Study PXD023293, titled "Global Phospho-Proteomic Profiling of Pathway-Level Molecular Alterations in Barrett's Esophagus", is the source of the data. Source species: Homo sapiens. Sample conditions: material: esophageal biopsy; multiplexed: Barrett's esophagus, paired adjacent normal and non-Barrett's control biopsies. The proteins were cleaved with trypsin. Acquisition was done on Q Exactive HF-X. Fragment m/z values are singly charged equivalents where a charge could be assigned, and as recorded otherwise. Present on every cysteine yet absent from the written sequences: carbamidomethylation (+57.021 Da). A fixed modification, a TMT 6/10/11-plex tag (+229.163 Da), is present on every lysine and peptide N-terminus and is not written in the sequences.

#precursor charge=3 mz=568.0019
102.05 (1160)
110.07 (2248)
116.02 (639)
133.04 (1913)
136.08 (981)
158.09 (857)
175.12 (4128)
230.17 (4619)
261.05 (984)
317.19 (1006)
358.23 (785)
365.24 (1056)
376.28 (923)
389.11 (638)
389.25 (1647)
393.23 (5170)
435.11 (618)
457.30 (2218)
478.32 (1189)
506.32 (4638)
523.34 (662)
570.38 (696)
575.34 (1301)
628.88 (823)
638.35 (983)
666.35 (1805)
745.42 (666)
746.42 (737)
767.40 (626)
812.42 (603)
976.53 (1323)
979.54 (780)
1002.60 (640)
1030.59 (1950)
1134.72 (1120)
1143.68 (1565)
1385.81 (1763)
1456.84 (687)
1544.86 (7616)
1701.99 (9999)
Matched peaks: 175.12 = y1; 317.19 = y3; 1030.59 = b5; 1143.68 = b6; 628.88 = b7^2+; 1385.81 = b8; 1456.84 = b9; 158.09 = y1-NH3; 1002.60 = a5; 1701.99 = parent; 102.05 = E immonium; 230.17 = cleaved tag
Call: GKEQELLEAAR (confidence 99%)
Theoretical neutral mass: 1700.9827 Da
Precursor mass error: +0.7 ppm
Bonds covered: 6 of 10
Observed mass: 1700.984 Da